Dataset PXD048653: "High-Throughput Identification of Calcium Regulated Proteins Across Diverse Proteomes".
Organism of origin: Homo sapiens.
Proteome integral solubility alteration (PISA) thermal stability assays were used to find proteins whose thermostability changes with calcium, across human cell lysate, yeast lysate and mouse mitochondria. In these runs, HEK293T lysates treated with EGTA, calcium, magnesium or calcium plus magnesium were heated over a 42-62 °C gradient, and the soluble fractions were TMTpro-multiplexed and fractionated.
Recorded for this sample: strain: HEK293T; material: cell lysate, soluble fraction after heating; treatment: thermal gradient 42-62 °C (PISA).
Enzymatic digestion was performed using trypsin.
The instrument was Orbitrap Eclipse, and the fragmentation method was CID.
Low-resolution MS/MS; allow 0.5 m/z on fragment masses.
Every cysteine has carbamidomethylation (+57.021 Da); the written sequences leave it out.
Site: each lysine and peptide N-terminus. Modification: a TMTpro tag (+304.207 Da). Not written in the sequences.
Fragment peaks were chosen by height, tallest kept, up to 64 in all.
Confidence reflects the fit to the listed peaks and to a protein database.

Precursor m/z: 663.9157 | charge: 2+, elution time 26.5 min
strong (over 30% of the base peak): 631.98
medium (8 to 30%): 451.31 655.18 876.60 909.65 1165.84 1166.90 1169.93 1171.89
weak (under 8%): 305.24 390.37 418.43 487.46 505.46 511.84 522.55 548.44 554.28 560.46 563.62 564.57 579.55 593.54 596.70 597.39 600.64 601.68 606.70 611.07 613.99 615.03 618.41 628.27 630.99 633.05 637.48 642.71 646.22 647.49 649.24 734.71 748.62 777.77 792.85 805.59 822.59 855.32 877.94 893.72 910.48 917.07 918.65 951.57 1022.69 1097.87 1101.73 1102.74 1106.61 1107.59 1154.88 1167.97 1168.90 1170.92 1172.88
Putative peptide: LSTQAAK
Est. probability: 95%
Calculated mass: 1325.8164 Da; Error: +0.3 ppm; Matched intensity: 19%; Organism: Homo sapiens
Identified fragments: y6 = 909.65; parent-H2O²⁺ = 655.18; y1 = 451.31; b6 = 876.60; y5 = 822.59; y2 = 522.55; b1 = 418.43; y3 = 593.54; a1 = 390.37; y6 iso1 = 910.48; b2-H2O = 487.46